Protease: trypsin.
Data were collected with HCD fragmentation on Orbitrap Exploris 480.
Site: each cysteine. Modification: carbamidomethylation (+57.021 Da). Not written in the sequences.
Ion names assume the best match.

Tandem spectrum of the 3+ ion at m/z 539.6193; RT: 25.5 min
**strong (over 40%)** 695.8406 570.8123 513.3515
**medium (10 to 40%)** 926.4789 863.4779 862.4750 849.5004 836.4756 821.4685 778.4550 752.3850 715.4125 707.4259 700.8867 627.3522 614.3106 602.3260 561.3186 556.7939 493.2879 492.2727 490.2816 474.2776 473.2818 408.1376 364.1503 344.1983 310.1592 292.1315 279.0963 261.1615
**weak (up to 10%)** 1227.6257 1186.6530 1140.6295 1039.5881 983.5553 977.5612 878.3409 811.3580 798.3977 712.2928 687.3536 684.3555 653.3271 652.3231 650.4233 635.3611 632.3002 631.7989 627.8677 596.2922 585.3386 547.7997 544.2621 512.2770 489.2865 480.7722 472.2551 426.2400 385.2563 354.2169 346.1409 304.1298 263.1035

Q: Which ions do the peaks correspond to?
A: b3-H2O (346.1409), y6(2+) (354.2169), b3 (364.1503), y9-NH3(2+) (480.7722), y9(2+) (489.2865), int HLNK (493.2879), y10(2+) (570.8123), y11(2+) (627.3522), y12(2+) (700.8867), y6 (707.4259), y7 (778.4550), y8 (849.5004), y9 (977.5612), y10 (1140.6295)

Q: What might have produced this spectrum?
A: TDFLYQAAHLNKPV (0.99)

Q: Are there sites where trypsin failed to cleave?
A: Zero.

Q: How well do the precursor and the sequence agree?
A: The m/z should be 539.6192 in theory, so the error is +0.1 ppm.